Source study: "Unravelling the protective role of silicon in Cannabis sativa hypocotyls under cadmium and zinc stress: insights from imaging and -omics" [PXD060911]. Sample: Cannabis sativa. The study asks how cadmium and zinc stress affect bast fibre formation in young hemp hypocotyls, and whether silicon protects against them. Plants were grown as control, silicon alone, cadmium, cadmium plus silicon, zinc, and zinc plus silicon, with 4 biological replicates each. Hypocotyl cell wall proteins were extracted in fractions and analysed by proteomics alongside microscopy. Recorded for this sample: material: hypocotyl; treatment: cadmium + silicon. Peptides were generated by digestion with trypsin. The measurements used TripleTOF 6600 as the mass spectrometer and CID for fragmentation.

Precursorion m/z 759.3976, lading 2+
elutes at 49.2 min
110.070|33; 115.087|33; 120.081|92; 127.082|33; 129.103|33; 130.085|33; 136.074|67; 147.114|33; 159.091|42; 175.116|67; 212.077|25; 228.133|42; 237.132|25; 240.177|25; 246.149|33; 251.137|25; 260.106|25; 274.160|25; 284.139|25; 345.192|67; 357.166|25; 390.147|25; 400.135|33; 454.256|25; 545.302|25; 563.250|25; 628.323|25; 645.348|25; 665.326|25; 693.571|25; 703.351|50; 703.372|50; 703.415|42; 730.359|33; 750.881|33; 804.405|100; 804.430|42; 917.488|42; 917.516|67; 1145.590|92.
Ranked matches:
1. MGAIEVLTGTAGEIR | fairly confident, 90%
Modified residues: none; Molecular formula: C64H112N18O22S; Calculated monoisotopic mass: 1516.7919 Da; Precursor error: -7.4 ppm; Intensity explained: 19%; Cleavages seen: 6 of 14; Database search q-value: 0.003; Measured neutral mass: 1516.781 Da; Order not fixed by the main ion series: M1-A3, I4-V6, G9-T10, A11-I14
Annotated peaks: 175.116: y1, 917.516: y9, 703.372: y7, 804.430: y8, 750.881: precursor-NH3(2+), 260.106: b3, 545.302: y5